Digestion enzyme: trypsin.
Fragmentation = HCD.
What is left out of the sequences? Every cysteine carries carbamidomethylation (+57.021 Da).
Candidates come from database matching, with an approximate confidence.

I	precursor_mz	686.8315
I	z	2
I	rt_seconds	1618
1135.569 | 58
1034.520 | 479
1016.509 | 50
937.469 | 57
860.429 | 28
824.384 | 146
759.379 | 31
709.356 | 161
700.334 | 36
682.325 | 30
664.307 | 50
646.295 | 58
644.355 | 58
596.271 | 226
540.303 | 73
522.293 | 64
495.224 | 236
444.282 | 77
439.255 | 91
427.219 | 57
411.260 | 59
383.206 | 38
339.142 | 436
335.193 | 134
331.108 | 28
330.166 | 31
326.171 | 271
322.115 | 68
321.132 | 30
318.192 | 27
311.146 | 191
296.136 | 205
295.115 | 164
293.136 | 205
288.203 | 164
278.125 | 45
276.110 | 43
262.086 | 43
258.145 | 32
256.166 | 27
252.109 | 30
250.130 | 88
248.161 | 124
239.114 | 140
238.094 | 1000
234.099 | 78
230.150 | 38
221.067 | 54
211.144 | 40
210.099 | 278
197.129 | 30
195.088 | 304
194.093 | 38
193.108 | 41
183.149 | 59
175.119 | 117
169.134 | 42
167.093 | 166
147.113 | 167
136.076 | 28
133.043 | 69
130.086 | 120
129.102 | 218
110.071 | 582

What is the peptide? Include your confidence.
[Carbamyl]-GHTPLDLTCSTK, very high

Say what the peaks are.
110.071 (immonium H); 129.102 (y1-H2O+); 130.086 (y1-NH3+); 133.043 (immonium C(cam)); 147.113 (y1+); 183.149 (PL-CO internal); 210.099 (a2+); 211.144 (PL internal); 230.150 (y2-H2O+); 238.094 (b2+); 239.114 (HT internal); 248.161 (y2+); 262.086 (TC internal); 311.146 (a3+); 321.132 (b3-H2O+); 326.171 (PLD internal); 330.166 (DLT internal); 335.193 (y3+); 339.142 (b3+); 427.219 (TPLD internal); 439.255 (PLDL internal); 495.224 (y4+); 540.303 (PLDLT internal); 596.271 (y5+); 646.295 (b6-H2O+); 664.307 (b6+); 700.334 (PLDLTC internal); 709.356 (y6+); 759.379 (b7-H2O+); 824.384 (y7+); 860.429 (b8-H2O+); 937.469 (y8+); 1016.509 (y9-H2O+); 1034.520 (y9+); 1135.569 (y10+)

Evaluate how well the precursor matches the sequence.
The deviation from the calculated m/z of 686.8299 is +2.3 ppm.

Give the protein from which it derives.
Nuclear factor NF-kappa-B p100 subunit (NFKB2, Q00653), residues 730 to 741.

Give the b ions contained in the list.
b2, b3 and b6.

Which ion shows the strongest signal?
m/z 238.094 is b2+: the first 2 residues (GH), charge 1+.